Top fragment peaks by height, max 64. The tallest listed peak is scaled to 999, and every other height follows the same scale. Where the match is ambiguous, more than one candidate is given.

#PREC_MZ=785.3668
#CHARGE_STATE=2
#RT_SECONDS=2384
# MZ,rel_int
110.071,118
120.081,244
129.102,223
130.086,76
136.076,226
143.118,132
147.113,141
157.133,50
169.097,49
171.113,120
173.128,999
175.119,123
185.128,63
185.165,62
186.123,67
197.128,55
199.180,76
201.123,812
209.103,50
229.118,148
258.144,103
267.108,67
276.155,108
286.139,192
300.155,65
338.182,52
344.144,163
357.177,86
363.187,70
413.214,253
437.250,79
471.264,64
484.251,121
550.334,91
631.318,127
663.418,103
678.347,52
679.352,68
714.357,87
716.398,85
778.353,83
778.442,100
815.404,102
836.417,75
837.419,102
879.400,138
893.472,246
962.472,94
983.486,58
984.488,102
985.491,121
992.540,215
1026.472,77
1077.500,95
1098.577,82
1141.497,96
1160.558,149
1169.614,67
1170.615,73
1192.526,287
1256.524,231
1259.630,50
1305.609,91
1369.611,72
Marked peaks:
m/z 147.113: y1
m/z 276.155: y2
m/z 413.214: y3
m/z 484.251: y4
m/z 631.318: y5
m/z 778.353: y6
m/z 879.400: y7
m/z 1026.472: y8
m/z 1141.497: y9
m/z 1256.524: y10
m/z 1369.611: y11
m/z 201.123: b2
m/z 129.102: y1-H2O
m/z 130.086: y1-NH3
m/z 258.144: y2-H2O
m/z 714.357: y6-CH4SO
m/z 815.404: y7-CH4SO
m/z 962.472: y8-CH4SO
m/z 1077.500: y9-CH4SO
m/z 1192.526: y10-CH4SO
m/z 1305.609: y11-CH4SO
m/z 173.128: a2
m/z 209.103: AH internal
m/z 229.118: ID internal
m/z 267.108: HE internal
m/z 344.144: IDD internal
m/z 110.071: Imm-H
m/z 120.081: Imm-F
Possible identities: {"SLIDDFTM[Oxidation]FAHEK": "high"}
Protein match: GTP-dependent nucleic acid-binding protein EngD (COPRO5265_1291, B5Y9Z6); Protein positions: 198-210; Residues the ladder does not order: S1-L2

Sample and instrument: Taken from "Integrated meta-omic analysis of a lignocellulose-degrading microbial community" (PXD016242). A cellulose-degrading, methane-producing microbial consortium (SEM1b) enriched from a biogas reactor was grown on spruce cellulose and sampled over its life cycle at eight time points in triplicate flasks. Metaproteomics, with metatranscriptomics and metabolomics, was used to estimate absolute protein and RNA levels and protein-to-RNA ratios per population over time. Recorded for this sample: organism: SEM1b microbial consortium (Ruminiclostridium thermocellum, Coprothermobacter proteolyticus, Methanothermobacter thermautotrophicus and others); material: cells from culture; medium: spruce cellulose medium; time: 13 h. Digest: trypsin. Fragmentation was carried out by HCD, with Q Exactive as the instrument.